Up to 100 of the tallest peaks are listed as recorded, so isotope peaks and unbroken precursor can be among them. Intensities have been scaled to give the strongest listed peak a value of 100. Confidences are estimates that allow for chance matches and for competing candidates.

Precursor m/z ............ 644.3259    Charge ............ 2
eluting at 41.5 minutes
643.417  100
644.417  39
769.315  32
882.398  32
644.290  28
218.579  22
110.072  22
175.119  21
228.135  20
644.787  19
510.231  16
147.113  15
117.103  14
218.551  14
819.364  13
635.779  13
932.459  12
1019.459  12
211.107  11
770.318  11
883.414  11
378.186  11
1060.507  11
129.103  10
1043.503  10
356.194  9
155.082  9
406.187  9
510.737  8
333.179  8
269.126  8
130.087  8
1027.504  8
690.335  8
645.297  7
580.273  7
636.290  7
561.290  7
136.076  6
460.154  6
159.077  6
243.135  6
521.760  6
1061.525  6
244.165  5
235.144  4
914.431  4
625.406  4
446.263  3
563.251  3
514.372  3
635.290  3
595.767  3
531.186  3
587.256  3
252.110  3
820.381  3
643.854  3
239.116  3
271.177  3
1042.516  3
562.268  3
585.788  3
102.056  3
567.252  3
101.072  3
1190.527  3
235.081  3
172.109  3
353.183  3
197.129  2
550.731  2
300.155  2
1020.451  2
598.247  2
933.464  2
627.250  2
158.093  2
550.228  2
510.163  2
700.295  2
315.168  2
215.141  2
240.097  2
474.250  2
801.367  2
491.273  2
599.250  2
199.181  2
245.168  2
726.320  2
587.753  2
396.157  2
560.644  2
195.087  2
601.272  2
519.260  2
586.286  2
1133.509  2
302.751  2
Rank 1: VQQIEEDLE(+57.02)K
Match probability: 90%
Modifications: carbamidomethylation on E9; Chemical formula: C54H90N14O22; Calculated monoisotopic mass: 1286.6354 Da; Precursor error: +1.4 ppm; Protein: Tropomyosin-2 (Tm2, P09491); Protein positions: 92-101; Organism: Drosophila melanogaster; Observed mass: 1286.637 Da
Matched peaks: 228.135 is b2; 147.113 is y1; 932.459 is y7; 211.107 is b2-NH3; 1060.507 is y8; 129.103 is y1-H2O; 1043.503 is y8-NH3; 356.194 is b3; 333.179 is y2; 130.087 is y1-NH3; 690.335 is y5; 561.290 is y4; 521.760 is y8-H2O++; 446.263 is y3; 1042.516 is y8-H2O; 585.788 is y9-H2O++; 102.056 is imm. E; 101.072 is imm. Q; 933.464 is y7 M+1; 315.168 is y2-H2O; 801.367 is y6-H2O; 586.286 is y9-H2O++ M+1

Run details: The analysed material came from Drosophila melanogaster. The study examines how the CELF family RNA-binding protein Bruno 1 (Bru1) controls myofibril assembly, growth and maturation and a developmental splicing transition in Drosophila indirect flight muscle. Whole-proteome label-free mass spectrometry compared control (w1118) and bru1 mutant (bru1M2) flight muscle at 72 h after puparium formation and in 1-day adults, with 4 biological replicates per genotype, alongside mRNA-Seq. Experimental condition: material: flight muscle. The peptides result from digestion with trypsin. Instrument = Q Exactive HF; fragmentation = HCD.